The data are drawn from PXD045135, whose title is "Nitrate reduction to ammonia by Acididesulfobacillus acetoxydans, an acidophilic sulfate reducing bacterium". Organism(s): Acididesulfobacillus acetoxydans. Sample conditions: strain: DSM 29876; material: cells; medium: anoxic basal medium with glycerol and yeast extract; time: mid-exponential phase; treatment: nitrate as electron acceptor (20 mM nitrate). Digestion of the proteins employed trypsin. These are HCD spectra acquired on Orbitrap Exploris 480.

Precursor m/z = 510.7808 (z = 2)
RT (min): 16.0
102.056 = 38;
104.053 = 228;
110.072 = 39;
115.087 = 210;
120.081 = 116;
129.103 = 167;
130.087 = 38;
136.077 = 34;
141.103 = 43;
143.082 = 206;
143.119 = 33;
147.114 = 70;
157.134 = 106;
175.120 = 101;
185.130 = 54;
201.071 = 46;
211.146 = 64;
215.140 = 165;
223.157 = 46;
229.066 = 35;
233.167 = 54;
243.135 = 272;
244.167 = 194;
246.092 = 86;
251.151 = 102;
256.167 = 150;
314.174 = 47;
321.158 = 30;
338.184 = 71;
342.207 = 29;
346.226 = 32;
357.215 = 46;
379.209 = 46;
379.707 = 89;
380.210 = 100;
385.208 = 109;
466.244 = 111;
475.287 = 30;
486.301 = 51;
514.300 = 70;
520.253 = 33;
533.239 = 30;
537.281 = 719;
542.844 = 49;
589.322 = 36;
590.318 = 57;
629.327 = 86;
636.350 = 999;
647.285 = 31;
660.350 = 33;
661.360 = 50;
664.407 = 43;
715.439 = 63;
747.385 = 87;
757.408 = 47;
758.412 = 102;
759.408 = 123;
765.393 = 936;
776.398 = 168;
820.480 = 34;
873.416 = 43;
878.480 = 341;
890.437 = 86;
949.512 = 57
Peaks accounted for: 175.120 -> y1; 338.184 -> y2; 466.244 -> y3; 537.281 -> y4; 636.350 -> y5; 765.393 -> y6; 878.480 -> y7; 949.512 -> y8; 143.082 -> b2; 256.167 -> b3; 385.208 -> b4; 321.158 -> y2-NH3; 520.253 -> y4-NH3; 747.385 -> y6-H2O; 115.087 -> a2; 357.215 -> a4; 157.134 -> AL-CO internal; 185.130 -> AL internal; 215.140 -> LE-CO internal; 243.135 -> LE internal; 314.174 -> ALE internal; 102.056 -> Imm-E; 136.077 -> Imm-Y
Likeliest peptide: AALEVAQYR
Est. probability: 99%
Mods: none
Chemical formula: C45H73N13O14
Error: +6.9 ppm
Intensity explained: 63%
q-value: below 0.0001
Precursor neutral mass: 1019.547 Da
Residues whose order the peaks leave open: none
Likely also present: MNFDGNVPK (2+, m/z 511.25): 147.114 -> y1; 244.167 -> y2; 246.092 -> b2; 514.300 -> y5; 629.327 -> y6; 776.398 -> y7; 890.437 -> y8